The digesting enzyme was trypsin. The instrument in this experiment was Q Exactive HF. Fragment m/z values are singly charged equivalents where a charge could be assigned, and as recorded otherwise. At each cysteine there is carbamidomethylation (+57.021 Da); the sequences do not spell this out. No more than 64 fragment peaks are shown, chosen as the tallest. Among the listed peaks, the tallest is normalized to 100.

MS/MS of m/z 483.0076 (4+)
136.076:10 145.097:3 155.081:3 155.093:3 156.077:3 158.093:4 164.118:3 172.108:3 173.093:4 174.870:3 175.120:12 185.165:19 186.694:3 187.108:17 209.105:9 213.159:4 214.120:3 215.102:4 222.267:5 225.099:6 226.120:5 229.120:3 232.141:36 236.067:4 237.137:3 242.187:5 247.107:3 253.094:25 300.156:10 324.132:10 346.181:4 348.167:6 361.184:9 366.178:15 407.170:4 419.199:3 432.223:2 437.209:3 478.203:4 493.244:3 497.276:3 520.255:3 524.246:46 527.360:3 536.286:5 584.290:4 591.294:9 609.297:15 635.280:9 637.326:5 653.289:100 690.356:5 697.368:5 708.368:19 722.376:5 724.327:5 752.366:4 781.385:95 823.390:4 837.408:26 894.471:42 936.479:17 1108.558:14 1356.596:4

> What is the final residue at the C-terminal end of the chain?
Arginine, R.

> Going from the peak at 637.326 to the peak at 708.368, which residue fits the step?
With a residue mass of 71.037, alanine (A) matches the gap of 71.042.

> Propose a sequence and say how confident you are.
#1 VLDHATALDVLKEYEGR, 99%

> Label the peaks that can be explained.
immonium Y	136.076
int(AT-CO)	145.097
int(AT-H2O)	155.081
y1-NH3	158.093
int(AT)	173.093
y1	175.120
a2	185.165
int(DV-CO)	187.108
int(HA)	209.105
b2	213.159
int(DV)	215.102
int(DH-CO)	225.099
int(LD)	229.120
y2	232.141
int(LK)	242.187
int(DH)	253.094
int(ALD)	300.156
int(DHA)	324.132
y3	361.184
int(LDH)	366.178
y8 2+	497.276
y4	524.246
b5	536.286
y5-H2O	635.280
b6	637.326
y5	653.289
b7-H2O	690.356
y12 2+	697.368
b7	708.368
y6	781.385
y7	894.471
b9	936.479
y9	1108.558

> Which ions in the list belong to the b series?
b2, b5, b6, b7 and b9.

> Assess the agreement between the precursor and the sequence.
Using the theoretical m/z of 483.0074, one obtains an error of +0.5 ppm.

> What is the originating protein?
Inosine-5'-monophosphate dehydrogenase (BJF96_g4353, A0A444S9X2), residues 12 to 28.

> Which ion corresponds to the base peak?
The annotation at m/z 653.289 is y5, which stands for the last 5 residues (EYEGR), charge 1+.